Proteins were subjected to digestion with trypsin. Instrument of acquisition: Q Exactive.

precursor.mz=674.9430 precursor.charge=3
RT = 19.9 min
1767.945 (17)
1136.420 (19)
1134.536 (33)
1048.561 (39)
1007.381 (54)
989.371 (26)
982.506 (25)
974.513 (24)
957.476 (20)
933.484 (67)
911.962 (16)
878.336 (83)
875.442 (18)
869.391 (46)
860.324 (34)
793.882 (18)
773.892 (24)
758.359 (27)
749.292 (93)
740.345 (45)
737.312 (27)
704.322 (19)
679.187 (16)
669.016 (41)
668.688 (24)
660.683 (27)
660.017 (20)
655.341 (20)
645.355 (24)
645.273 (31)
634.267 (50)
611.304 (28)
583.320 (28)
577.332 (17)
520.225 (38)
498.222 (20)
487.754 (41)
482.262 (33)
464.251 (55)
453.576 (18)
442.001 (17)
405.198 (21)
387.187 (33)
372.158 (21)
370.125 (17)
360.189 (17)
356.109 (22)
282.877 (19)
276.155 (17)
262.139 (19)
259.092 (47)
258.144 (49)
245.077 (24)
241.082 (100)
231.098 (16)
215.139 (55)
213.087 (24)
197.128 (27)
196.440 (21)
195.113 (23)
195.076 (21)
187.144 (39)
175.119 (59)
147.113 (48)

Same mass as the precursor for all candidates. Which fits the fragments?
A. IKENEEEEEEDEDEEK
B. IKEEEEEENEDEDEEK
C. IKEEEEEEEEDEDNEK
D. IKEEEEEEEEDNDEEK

Select D (IKEEEEEEEEDNDEEK).

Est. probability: 99%
Fragment assignments: 147.113 = y1, 258.144 = y2-H2O, 276.155 = y2, 387.187 = y3-H2O, 405.198 = y3, 482.262 = b4-H2O, 520.225 = y4, 611.304 = b5-H2O, 634.267 = y5, 740.345 = b6-H2O, 749.292 = y6, 758.359 = b6, 860.324 = y7-H2O, 869.391 = b7-H2O, 878.336 = y7, 989.371 = y8-H2O, 1007.381 = y8, 1136.420 = y9